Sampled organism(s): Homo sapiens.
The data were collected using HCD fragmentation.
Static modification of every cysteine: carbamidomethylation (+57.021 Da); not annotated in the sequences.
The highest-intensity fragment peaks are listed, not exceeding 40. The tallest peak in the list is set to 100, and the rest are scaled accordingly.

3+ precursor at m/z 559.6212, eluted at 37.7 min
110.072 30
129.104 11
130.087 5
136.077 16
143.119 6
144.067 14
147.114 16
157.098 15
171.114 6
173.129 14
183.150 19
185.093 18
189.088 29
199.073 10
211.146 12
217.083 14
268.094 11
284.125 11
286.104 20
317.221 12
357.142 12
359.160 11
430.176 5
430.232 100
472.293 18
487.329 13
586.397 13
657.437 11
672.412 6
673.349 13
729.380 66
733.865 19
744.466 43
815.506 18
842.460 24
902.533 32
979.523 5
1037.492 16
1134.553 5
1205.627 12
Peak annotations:
147.114: y1
430.232: y4
729.380: y7
842.460: y8
979.523: y9
1205.627: y11
733.865: y14 2+
211.146: b2
129.104: y1-H2O
130.087: y1-NH3
183.150: a2
143.119: LG-CO internal
157.098: PS-CO internal
171.114: LG internal
185.093: PS internal
284.125: EPG internal
359.160: PSSS internal
110.072: immonium H
Peptide call: LPSSSPEHLGLEPGEK
ID confidence: highly likely
Intensity explained: 53%; From protein: Interleukin-4 receptor subunit alpha (IL4R, P24394); Organism: Homo sapiens; Measured neutral mass: 1675.842 Da; Residues the ladder does not order: L1-P2, P6-E7, G10-E12, P13-E15